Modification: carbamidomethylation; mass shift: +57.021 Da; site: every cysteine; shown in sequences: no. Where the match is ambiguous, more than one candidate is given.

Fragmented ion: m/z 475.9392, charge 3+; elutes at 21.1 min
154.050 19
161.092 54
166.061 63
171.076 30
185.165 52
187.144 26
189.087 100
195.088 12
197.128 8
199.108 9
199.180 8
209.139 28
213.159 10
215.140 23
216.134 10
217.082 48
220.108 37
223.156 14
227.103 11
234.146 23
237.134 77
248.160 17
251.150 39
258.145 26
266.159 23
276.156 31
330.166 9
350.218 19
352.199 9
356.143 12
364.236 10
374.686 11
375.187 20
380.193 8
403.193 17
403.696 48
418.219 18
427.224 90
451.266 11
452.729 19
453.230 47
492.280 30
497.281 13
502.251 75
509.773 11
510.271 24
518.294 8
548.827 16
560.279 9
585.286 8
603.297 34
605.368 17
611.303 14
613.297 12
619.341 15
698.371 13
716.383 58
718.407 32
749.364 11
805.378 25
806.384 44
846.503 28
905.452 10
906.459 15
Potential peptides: {"SEILHKVTGNISK": "99%"}
Modified residues: none
Formula: C62H108N18O20
Calculated mass: 1424.7987 Da
Mass error: -2.1 ppm
Bonds covered: 8 of 12
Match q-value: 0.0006
Observed mass: 1424.796 Da
Fragment ions:
m/z 234.146: y2
m/z 518.294: y5
m/z 619.341: y6
m/z 718.407: y7
m/z 846.503: y8
m/z 492.280: y9++
m/z 548.827: y10++
m/z 605.368: y11++
m/z 217.082: b2
m/z 330.166: b3
m/z 216.134: y2-H2O
m/z 189.087: a2
m/z 258.145: int(VTG)
m/z 364.236: int(ILH)
Apparently also in the isolation window: VHLTPEEK (2+, m/z 476.76): b2 237.134, y2 276.156, b3 350.218, b4 451.266, y4 502.251, y5 603.297, y6 716.383

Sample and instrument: Experimental condition: organism: Plasmodium falciparum. Peptides were generated by digestion with trypsin. Fragment ions were generated by HCD.